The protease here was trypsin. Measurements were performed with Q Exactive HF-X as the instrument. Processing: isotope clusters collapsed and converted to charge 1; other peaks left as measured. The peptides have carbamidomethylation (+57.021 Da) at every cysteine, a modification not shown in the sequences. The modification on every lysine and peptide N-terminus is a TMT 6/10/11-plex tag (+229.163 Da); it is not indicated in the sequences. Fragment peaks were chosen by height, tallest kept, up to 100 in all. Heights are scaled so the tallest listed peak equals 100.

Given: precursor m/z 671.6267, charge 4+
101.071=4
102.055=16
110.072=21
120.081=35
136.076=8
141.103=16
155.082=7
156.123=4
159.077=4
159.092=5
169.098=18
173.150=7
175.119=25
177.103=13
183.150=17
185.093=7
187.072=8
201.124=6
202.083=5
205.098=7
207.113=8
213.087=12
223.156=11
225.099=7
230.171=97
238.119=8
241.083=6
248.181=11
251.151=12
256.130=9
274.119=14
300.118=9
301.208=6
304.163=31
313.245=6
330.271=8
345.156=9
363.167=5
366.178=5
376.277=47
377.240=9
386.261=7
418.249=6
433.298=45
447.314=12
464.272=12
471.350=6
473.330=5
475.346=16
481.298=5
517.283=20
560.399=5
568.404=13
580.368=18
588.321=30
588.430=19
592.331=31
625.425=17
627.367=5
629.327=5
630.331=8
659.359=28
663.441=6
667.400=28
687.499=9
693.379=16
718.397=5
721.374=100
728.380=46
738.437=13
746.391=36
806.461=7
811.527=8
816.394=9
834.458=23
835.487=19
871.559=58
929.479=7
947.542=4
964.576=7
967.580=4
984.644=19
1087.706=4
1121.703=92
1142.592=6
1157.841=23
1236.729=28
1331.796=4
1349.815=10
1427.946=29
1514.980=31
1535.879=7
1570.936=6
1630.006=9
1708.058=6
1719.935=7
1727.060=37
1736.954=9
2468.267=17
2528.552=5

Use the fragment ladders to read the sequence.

A precursor at m/z 671.6267 with charge 4+ means a neutral mass of 2682.478 Da.

y ladder from the C-terminus, baseline water + proton = 19.018:
y1 175.119: +156.101 = R
y2 304.163: +129.044 = E
y ion 871.559: +567.396 = a gap, not read here
y ion 984.644: +113.085 = L/I
y ion 1121.703: +137.059 = H
y ion 1236.729: +115.026 = possibly D
y ion 1349.815: +113.086 = L/I
y ion 1535.879: +186.064 = a gap, perhaps W, or A + D, or E + G
y ion 1736.954: +201.075 = a gap, perhaps N + S
MH+ minus the last y ion: 946.53 = a gap, not read here

b series read N-terminus first; origin at a proton (1.007):
b1 377.240: +376.233 = F with the terminal +229.16
b2 464.272: +87.032 = S
b3 592.331: +128.059 = Q
b4 721.374: +129.043 = E
b5 834.458: +113.084 = L/I
b6 947.542: +113.084 = L/I

Partial sequence: FSQELL[201.075 Da][186.064 Da]L[115.026 Da]HL[567.396 Da]ER. Each L may be isoleucine.

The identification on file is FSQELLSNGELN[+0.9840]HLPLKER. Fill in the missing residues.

201.075: SN, 201.075 by calculation
186.064: GE, 186.064 by calculation
115.026: N[+0.9840], 115.027 by calculation
567.396: PLK[+229.1629], 567.395 by calculation
The peptide's calculated mass is 2682.475 Da.

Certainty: near certain
Interpreted peaks: y1 = 175.119 | y2 = 304.163 | y5 = 871.559 | y6 = 984.644 | y7 = 1121.703 | y8 = 1236.729 | y9 = 1349.815 | y11 = 1535.879 | y13 = 1736.954 | b1 = 377.240 | b2 = 464.272 | b3 = 592.331 | b4 = 721.374 | b5 = 834.458 | b6 = 947.542 | y9-H2O = 1331.796 | y13-NH3 = 1719.935 | a4 = 693.379 | a5 = 806.461 | internal LN[+0.9840]H = 366.178 | internal PLK = 568.404 | immonium Q = 101.071 | immonium E = 102.055 | immonium H = 110.072 | immonium F = 120.081 | cleaved tag = 230.171